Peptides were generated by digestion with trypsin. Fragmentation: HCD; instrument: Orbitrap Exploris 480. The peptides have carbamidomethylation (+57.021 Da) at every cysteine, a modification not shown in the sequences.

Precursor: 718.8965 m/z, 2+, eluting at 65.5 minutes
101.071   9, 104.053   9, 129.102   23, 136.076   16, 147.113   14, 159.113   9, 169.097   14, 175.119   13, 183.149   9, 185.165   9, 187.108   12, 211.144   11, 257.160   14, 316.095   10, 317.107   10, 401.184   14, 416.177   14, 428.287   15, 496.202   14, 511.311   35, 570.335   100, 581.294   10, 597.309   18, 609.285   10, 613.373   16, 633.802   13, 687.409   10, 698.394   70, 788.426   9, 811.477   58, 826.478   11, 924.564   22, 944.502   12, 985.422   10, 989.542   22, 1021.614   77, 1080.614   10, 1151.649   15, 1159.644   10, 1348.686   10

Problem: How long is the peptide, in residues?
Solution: Peptide length = 13 residues.

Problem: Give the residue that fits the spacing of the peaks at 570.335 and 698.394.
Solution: Here the gap is 128.059, a match for glutamine (Q) with its residue mass of 128.059.

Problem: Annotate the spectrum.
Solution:
m/z 101.07: imm Q
m/z 159.11: a2
m/z 169.10: b2-H2O
m/z 175.12: y1
m/z 183.15: internal-PL-CO
m/z 187.11: b2
m/z 211.14: internal-PL
m/z 317.11: internal-SDN
m/z 416.18: b4
m/z 496.20: b5-NH3
m/z 511.31: y9++
m/z 570.34: y5
m/z 609.29: b6-NH3
m/z 698.39: y6
m/z 811.48: y7
m/z 924.56: y8
m/z 1021.61: y9

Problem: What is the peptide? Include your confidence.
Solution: VSDNPLLQPQGIR
Match probability: 0.99

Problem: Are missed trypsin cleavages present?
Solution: There are none.